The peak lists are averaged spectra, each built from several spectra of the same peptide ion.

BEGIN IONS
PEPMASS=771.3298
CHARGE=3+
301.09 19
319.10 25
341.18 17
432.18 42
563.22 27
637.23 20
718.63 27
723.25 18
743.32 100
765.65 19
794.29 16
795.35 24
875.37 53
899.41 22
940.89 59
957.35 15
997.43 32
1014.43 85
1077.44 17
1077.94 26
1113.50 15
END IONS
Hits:
* ASC(+57.02)LMC(+57.02)AYNQVN(+0.98)GVPMC(+57.02)AHK - high
Formula: C94H150N28O30S5 | Backbone bonds with an ion: 11 of 19 | Residues the ladder does not order: A1-S2, N9-Q10, G13-V14, P15-K20
Peak assignments: 743.32 = y6, 899.41 = y8, 1014.43 = y9, 1113.50 = y10, 795.35 = y14^2+, 875.37 = y15^2+, 940.89 = y16^2+, 997.43 = y17^2+, 1077.44 = y18^2+, 718.63 = y18^3+, 319.10 = b3, 432.18 = b4, 563.22 = b5, 723.25 = b6, 794.29 = b7, 957.35 = b8, 301.09 = b3-18, 765.65 = precursor-17^3+, 1077.94 = y18^2+ isotope

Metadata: Organism: Zea mays. Tandem mass spectra were obtained by CID.